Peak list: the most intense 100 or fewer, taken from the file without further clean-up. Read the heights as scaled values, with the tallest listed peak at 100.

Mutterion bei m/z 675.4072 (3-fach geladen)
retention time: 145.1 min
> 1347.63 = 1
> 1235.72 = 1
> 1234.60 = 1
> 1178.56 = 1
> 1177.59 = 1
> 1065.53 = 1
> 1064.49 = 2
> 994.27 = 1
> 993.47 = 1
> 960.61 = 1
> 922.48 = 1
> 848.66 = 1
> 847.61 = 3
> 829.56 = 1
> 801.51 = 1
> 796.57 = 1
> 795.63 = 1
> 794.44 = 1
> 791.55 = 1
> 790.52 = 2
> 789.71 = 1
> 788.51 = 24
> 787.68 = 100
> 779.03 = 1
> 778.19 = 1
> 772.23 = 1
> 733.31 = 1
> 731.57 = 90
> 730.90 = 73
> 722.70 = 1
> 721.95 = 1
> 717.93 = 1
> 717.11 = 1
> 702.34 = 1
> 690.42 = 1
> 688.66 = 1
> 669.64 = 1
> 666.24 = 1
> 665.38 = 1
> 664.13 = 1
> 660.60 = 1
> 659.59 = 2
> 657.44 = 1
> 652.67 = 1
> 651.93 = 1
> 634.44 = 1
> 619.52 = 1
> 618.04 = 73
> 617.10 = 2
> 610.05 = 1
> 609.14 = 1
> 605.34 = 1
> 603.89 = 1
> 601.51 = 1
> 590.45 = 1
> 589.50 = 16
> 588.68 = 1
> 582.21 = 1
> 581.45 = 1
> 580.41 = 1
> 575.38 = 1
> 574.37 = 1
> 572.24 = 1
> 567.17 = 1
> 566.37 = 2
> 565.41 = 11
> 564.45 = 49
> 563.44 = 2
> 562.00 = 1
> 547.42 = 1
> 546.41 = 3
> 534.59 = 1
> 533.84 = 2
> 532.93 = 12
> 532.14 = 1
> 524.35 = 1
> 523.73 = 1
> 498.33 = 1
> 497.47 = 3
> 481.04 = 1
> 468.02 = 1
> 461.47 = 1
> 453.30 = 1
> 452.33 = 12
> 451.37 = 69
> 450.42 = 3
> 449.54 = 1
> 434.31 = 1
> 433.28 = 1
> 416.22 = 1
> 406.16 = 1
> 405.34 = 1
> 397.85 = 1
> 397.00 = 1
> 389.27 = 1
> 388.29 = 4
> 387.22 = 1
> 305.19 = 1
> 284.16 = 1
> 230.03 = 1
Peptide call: (+304.21)-ESLC(+57.02)QAALGLILK(+304.21) [0.90]
Molecular formula: C78[13C]14H160N18[15N]4O25S
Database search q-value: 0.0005
Species: Homo sapiens
Precursor neutral mass: 2023.200 Da
Order taken from the database: E1-A6
Annotated peaks: 787.68 [b12^2], 730.90 [b11^2], 618.04 [b9^2], 451.37 [y1], 564.45 [y2], 589.50 [b8^2], 532.93 [b7^2], 452.33 [y1 isotope], 565.41 [y2 isotope], 497.47 [b6^2], 546.41 [y2-H2O], 847.61 [y5], 659.59 [y3-H2O], 848.66 [y5 isotope], 660.60 [y3-H2O isotope], 547.42 [y2-H2O isotope]

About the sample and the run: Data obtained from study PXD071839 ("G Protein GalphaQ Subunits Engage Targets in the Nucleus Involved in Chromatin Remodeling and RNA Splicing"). The material is from Homo sapiens. Sample conditions: strain: HEK293A; material: cells; extract: streptavidin pulldown of biotinylated proteins; multiplexed conditions: Galphaq(Q209L)-TurboID, Galphaq(wild type)-TurboID, TurboID-CaaX control. The peptides result from digestion with trypsin. Instrument and fragmentation method: Orbitrap Fusion, CID. The fragment scans are low resolution (about ±0.5 m/z).